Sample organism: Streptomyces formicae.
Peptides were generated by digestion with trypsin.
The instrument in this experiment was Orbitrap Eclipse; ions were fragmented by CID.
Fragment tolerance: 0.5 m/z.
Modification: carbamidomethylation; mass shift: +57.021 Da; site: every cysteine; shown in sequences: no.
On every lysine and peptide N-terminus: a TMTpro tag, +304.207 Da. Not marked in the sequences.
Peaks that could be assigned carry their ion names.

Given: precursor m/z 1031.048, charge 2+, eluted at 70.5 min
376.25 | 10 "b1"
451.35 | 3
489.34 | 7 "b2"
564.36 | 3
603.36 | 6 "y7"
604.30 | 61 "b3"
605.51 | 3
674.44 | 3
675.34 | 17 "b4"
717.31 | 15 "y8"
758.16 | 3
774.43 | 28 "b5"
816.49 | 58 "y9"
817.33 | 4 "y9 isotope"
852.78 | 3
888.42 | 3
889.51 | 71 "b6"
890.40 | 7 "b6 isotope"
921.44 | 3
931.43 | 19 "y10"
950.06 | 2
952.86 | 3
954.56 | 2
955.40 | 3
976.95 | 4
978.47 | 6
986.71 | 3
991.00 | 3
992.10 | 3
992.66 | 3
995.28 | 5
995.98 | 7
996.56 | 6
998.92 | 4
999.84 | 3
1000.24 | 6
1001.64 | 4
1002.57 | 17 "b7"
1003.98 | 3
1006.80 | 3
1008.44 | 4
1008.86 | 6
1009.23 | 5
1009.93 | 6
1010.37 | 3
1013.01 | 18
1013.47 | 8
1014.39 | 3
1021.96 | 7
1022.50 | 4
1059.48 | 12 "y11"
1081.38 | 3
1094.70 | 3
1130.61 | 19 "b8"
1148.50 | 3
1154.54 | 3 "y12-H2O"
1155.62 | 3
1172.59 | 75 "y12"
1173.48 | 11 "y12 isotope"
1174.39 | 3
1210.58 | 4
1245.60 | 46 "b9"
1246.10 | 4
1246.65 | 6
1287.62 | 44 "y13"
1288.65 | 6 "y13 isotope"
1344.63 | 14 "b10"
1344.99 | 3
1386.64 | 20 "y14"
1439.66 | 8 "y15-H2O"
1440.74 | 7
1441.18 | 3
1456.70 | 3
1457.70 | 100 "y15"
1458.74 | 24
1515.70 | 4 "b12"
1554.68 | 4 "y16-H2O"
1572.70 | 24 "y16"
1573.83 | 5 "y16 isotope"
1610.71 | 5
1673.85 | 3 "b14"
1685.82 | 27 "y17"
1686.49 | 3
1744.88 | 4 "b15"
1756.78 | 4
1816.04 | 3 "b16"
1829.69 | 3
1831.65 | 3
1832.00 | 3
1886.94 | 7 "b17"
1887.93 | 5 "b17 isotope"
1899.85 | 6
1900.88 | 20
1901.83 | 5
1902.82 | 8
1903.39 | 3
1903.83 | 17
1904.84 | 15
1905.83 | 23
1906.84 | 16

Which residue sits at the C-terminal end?
R, arginine.

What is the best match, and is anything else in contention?
ALDAVDLQDVNGSAAAAR (confidence 99%)

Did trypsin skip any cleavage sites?
No missed cleavages.

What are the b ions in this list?
b1, b2, b3, b4, b5, b6, b7, b8, b9, b10, b12, b14, b15, b16 and b17.